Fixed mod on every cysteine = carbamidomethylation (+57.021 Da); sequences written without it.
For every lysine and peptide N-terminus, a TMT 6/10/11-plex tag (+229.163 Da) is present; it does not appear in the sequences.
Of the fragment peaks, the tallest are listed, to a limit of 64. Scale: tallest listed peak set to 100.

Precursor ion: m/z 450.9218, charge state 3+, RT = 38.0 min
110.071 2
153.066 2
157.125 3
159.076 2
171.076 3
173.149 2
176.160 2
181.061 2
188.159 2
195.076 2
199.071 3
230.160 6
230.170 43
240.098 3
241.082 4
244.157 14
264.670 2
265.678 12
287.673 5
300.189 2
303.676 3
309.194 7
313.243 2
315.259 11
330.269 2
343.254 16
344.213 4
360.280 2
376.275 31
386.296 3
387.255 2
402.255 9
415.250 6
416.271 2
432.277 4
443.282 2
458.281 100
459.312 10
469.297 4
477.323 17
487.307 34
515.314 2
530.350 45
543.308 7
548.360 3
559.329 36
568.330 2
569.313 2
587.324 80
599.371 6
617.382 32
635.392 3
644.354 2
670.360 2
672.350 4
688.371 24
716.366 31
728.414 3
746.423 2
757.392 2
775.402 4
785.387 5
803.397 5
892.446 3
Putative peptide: IDEESATK
Estimated probability: 99%
Modifications: only the fixed ones | Chemical formula: C52[13C]8H101N11[15N]2O21 | Monoisotopic mass: 1349.7444 Da | Explained intensity: 76% | Order not shown by the fragments: none
Peak annotations:
110.071 2 n/a
153.066 2 n/a
157.125 3 n/a
159.076 2 int(SA)
171.076 3 n/a
173.149 2 n/a
176.160 2 n/a
181.061 2 n/a
188.159 2 n/a
195.076 2 n/a
199.071 3 n/a
230.160 6 y2-H2O++
230.170 43 whole tag
240.098 3 n/a
241.082 4 n/a
244.157 14 n/a
264.670 2 n/a
265.678 12 y3-H2O++
287.673 5 n/a
300.189 2 n/a
303.676 3 n/a
309.194 7 y4-H2O++
313.243 2 n/a
315.259 11 a1
330.269 2 n/a
343.254 16 b1
344.213 4 n/a
360.280 2 n/a
376.275 31 y1
386.296 3 n/a
387.255 2 n/a
402.255 9 n/a
415.250 6 n/a
416.271 2 n/a
432.277 4 n/a
443.282 2 n/a
458.281 100 b2
459.312 10 y2-H2O
469.297 4 n/a
477.323 17 y2
487.307 34 n/a
515.314 2 n/a
530.350 45 y3-H2O
543.308 7 n/a
548.360 3 y3
559.329 36 a3
568.330 2 n/a
569.313 2 b3-H2O
587.324 80 b3
599.371 6 n/a
617.382 32 y4-H2O
635.392 3 y4
644.354 2 n/a
670.360 2 n/a
672.350 4 n/a
688.371 24 a4
716.366 31 b4
728.414 3 n/a
746.423 2 y5-H2O
757.392 2 n/a
775.402 4 a5
785.387 5 b5-H2O
803.397 5 b5
892.446 3 n/a

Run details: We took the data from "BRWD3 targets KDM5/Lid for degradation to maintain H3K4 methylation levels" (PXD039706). Sample species: Drosophila melanogaster. Conditions of this sample: material: embryos; time: 18-24 h after egg laying; extract: anti-HA immunoprecipitation; mixed conditions: BRWD3-HA IP and Oregon-R control IP, 3 replicates each. Digestion of the proteins employed trypsin. Precursors were fragmented using HCD; instrument: Orbitrap Fusion.